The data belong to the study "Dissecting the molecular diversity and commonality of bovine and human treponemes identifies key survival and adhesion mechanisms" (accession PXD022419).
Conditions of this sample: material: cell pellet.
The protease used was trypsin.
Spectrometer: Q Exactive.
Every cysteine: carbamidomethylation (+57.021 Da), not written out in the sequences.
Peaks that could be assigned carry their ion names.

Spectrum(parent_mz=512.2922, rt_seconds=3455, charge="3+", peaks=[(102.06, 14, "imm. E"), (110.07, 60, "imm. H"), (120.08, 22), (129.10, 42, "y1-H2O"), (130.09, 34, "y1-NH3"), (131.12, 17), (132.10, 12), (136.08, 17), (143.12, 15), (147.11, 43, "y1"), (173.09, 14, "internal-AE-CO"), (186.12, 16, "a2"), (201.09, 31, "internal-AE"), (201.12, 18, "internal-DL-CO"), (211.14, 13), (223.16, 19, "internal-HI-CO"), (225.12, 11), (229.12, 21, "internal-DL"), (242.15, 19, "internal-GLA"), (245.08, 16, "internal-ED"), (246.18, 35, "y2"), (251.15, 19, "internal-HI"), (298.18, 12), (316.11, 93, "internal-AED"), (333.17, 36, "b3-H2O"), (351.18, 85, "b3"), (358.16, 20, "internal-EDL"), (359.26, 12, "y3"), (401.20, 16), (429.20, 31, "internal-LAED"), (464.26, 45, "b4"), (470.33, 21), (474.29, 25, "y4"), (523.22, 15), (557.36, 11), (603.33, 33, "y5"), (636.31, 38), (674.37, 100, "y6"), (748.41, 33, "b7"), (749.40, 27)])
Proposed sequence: NVHILNGLAEDLVK - very high, 99%
PTMs: none; Formula: C68H115N19O21; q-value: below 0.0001; Protein match: Glucosamine-6-phosphate deaminase (nagB, A0A0B7GPS1); Neutral mass: 1533.855 Da; Order taken from the database: N1-H3, L5-G7